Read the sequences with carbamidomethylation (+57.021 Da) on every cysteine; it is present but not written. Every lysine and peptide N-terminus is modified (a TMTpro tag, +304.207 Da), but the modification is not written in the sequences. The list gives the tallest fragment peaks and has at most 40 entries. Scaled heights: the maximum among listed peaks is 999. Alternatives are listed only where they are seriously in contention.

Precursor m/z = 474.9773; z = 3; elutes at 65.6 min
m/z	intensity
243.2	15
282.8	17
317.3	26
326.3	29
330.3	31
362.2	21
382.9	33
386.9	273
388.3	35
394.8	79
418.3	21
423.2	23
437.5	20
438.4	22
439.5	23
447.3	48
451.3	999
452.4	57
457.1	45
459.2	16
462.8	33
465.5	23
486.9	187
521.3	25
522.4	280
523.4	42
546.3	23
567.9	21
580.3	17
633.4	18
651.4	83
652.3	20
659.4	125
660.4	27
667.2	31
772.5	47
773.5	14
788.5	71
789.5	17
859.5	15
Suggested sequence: IQLLEAK
Confidence in the match: secure
Mods: only the fixed ones | Mass error: -0.2 ppm | Explained intensity: 77% | Cleavages seen: 6 of 6 | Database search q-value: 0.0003 | Source protein: Protein polybromo-1 (PBRM1, Q86U86) | Protein's organism: Homo sapiens | Order not fixed by the main ion series: none
Peaks accounted for: 451.3 is y1; 522.4 is y2; 386.9 is b4²⁺; 486.9 is b6²⁺; 659.4 is b3; 651.4 is y3; 452.4 is y1 isotope; 772.5 is b4; 523.4 is y2 isotope; 382.9 is y4²⁺; 326.3 is y3²⁺; 660.4 is b3 isotope; 546.3 is b2; 439.5 is y5²⁺; 418.3 is b1; 652.3 is y3 isotope; 773.5 is b4 isotope

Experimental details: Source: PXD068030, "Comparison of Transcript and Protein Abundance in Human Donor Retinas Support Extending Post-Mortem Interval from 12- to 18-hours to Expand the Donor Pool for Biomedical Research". Species sampled: Homo sapiens. The sample: material: retina (macular punch inferior to fovea); mixed in multiplex: post-mortem interval 12 h and 18 h, 7 donors; fraction: high pH fraction 32% acetonitrile. Protease for the digest: trypsin. MS/MS on Orbitrap Eclipse, fragmentation by CID. The fragment scans are low resolution (about ±0.5 m/z).